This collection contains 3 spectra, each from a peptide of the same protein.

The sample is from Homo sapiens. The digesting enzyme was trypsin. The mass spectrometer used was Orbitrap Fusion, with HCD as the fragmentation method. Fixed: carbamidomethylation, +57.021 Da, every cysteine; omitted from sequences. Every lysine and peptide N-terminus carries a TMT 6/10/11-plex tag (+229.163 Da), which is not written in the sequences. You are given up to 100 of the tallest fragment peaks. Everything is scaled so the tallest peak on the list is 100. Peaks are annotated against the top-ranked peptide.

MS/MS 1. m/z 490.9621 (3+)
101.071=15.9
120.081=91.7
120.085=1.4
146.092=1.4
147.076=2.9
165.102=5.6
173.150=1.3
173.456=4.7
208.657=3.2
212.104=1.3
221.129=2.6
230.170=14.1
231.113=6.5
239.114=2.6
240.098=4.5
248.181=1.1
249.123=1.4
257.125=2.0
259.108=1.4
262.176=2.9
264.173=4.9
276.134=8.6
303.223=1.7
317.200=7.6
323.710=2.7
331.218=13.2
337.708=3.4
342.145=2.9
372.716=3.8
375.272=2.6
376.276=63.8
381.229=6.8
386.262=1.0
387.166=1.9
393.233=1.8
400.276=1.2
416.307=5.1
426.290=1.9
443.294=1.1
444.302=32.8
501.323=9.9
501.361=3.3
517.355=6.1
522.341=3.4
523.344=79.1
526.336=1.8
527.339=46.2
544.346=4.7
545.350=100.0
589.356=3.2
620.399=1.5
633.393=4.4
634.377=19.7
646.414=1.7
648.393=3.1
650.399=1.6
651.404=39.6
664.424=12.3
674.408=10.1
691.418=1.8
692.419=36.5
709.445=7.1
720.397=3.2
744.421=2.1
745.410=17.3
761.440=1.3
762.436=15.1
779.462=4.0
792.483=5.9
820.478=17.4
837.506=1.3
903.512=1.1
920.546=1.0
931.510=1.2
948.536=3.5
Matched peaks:
| m/z | ion |
|---|---|
| 376.276 | y1+ +K |
| 523.344 | y2+ +F |
| 262.176 | y2++ |
| 651.404 | y3+ +Q |
| 779.462 | y4+ +Q |
| 331.218 | b1+ +T |
| 444.302 | b2+ +I |
| 545.350 | b3+ +T |
| 692.419 | b4+ +F |
| 820.478 | b5+ +Q |
| 948.536 | b6+ +Q |
| 633.393 | y3-H2O+ |
| 634.377 | y3-NH3+ |
| 762.436 | y4-NH3+ |
| 426.290 | b2-H2O+ |
| 527.339 | b3-H2O+ |
| 674.408 | b4-H2O+ |
| 931.510 | b6-NH3+ |
| 303.223 | a1+ |
| 416.307 | a2+ |
| 517.355 | a3+ |
| 664.424 | a4+ |
| 792.483 | a5+ |
| 920.546 | a6+ |
| 221.129 | internal-TF-CO |
| 231.113 | internal-TF-H2O |
| 249.123 | internal-TF |
| 257.125 | internal-QQ |
| 276.134 | internal-FQ |
| 101.071 | Q immonium |
| 120.081 | F immonium |
| 230.170 | intact tag |
Possible identities:
* TITFQQFK	99%

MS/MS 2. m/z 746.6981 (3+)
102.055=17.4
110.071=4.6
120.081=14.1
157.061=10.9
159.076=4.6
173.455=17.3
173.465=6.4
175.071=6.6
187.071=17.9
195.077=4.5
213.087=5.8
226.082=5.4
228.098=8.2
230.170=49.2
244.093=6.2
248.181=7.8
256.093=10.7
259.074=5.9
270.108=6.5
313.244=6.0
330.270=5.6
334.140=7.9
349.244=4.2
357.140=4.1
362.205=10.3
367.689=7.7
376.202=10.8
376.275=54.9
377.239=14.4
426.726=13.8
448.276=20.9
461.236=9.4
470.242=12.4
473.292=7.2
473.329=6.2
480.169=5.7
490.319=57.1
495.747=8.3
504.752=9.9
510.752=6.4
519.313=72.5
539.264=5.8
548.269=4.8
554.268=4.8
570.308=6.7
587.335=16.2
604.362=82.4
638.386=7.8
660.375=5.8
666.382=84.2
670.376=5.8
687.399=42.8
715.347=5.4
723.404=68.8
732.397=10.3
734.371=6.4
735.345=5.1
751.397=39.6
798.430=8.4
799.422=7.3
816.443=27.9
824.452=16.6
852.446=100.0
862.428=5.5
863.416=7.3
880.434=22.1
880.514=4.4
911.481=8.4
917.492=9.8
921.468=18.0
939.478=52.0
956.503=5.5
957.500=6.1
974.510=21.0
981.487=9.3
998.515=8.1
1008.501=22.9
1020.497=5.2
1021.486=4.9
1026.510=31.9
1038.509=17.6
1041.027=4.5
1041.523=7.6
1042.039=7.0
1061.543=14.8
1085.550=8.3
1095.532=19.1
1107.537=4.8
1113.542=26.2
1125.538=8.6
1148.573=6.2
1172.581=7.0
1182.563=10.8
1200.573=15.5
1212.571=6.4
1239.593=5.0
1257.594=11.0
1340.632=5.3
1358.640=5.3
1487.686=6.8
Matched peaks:
| m/z | ion |
|---|---|
| 376.275 | y1+ +K |
| 490.319 | y2+ +N |
| 604.362 | y3+ +N |
| 751.397 | y4+ +M[Oxidation] |
| 376.202 | y4++ |
| 880.434 | y5+ +E |
| 981.487 | y6+ +T |
| 1038.509 | y7+ +G |
| 1125.538 | y8+ +S |
| 1212.571 | y9+ +S |
| 377.239 | b1+ +F |
| 448.276 | b2+ +A |
| 519.313 | b3+ +A |
| 666.382 | b4+ +F |
| 723.404 | b5+ +G |
| 852.446 | b6+ +E |
| 939.478 | b7+ +S |
| 1026.510 | b8+ +S |
| 1113.542 | b9+ +S |
| 1200.573 | b10+ +S |
| 1257.594 | b11+ +G |
| 1358.640 | b12+ +T |
| 1487.686 | b13+ +E |
| 473.292 | y2-NH3+ |
| 587.335 | y3-NH3+ |
| 687.399 | y4-CH4SO+ |
| 734.371 | y4-NH3+ |
| 367.689 | y4-NH3++ |
| 816.443 | y5-CH4SO+ |
| 862.428 | y5-H2O+ |
| 863.416 | y5-NH3+ |
| 917.492 | y6-CH4SO+ |
| 974.510 | y7-CH4SO+ |
| 1020.497 | y7-H2O+ |
| 1021.486 | y7-NH3+ |
| 510.752 | y7-H2O++ |
| 1061.543 | y8-CH4SO+ |
| 1107.537 | y8-H2O+ |
| 554.268 | y8-H2O++ |
| 1148.573 | y9-CH4SO+ |
| 921.468 | b7-H2O+ |
| 1008.501 | b8-H2O+ |
| 1095.532 | b9-H2O+ |
| 1182.563 | b10-H2O+ |
| 1239.593 | b11-H2O+ |
| 1340.632 | b12-H2O+ |
| 349.244 | a1+ |
| 638.386 | a4+ |
| 824.452 | a6+ |
| 911.481 | a7+ |
| 998.515 | a8+ |
| 1085.550 | a9+ |
| 1172.581 | a10+ |
| 157.061 | internal-SS-H2O |
| 159.076 | internal-GT |
| 175.071 | internal-SS |
| 187.071 | internal-GE |
| 334.140 | internal-FGE |
| 102.055 | E immonium |
| 120.081 | F immonium |
| 230.170 | intact tag |
Possible identities:
* FAAFGESSSSGTEM[Oxidation]NNK	99%

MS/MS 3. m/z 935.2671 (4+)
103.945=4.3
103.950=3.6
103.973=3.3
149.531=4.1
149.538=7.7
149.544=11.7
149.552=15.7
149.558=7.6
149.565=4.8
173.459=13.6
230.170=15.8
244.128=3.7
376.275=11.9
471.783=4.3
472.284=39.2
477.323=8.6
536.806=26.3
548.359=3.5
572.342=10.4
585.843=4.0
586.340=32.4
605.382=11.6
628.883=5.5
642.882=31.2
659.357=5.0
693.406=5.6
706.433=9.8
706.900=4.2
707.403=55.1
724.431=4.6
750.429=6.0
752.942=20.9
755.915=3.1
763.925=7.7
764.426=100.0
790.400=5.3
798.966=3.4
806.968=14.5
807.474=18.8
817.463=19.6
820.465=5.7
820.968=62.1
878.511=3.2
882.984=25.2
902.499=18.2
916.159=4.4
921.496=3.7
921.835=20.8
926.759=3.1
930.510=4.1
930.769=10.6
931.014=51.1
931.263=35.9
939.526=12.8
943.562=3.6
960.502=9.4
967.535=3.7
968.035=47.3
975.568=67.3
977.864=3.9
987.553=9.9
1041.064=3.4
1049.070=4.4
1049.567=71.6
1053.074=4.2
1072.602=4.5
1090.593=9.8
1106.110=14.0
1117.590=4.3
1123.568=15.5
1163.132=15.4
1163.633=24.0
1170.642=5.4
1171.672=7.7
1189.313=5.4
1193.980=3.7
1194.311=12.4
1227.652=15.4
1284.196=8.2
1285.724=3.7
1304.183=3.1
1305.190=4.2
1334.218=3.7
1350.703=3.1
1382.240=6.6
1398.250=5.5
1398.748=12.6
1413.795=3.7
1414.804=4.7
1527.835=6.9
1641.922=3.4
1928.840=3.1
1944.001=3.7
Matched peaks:
| m/z | ion |
|---|---|
| 376.275 | y1+ +K |
| 477.323 | y2+ +T |
| 548.359 | y3+ +A |
| 605.382 | y4+ +G |
| 706.433 | y5+ +T |
| 807.474 | y6+ +T |
| 878.511 | y7+ +A |
| 975.568 | y8+ +P |
| 1090.593 | y9+ +D |
| 724.431 | y10++ +K |
| 752.942 | y11++ +G |
| 817.463 | y12++ +E |
| 882.984 | y13++ +M |
| 939.526 | y14++ +L |
| 968.035 | y15++ +G |
| 1049.567 | y16++ +Y |
| 1106.110 | y17++ +I |
| 1163.132 | y18++ +N |
| 1227.652 | y19++ +E |
| 1284.196 | y20++ +L |
| 1398.250 | y22++ +EV |
| 943.562 | b5+ |
| 472.284 | b5++ |
| 1072.602 | b6+ +E |
| 536.806 | b6++ |
| 1171.672 | b7+ +V |
| 586.340 | b7++ |
| 642.882 | b8++ +L |
| 1413.795 | b9+ +E |
| 707.403 | b9++ |
| 1527.835 | b10+ +N |
| 764.426 | b10++ |
| 820.968 | b11++ +I |
| 902.499 | b12++ +Y |
| 931.014 | b13++ +G |
| 987.553 | b14++ +L |
| 1053.074 | b15++ +M |
| 1117.590 | b16++ +E |
| 1382.240 | b19++ +GKD |
| 921.835 | b19+++ |
| 977.864 | b21+++ +PA |
| 755.915 | b10-NH3++ |
| 930.769 | precursor-H2O++++ |
| 659.357 | internal-EGKD |
| 230.170 | intact tag |
| 1163.633 | y18++ iso1 |
| 1398.748 | y22++ iso1 |
| 1414.804 | b9+ iso1 |
Possible identities:
* GKSPDEVLENIYGLMEGKDPATTGATK	99%

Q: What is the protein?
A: Tubulin polymerization-promoting protein family member 2 (TPPP2, P59282).

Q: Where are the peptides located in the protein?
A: FAAFGESSSSGTEMNNK (12-28), TITFQQFK (64-71), GKSPDEVLENIYGLMEGKDPATTGATK (84-110).

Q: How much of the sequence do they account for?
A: Sequence coverage: 52/170 residues, 31%.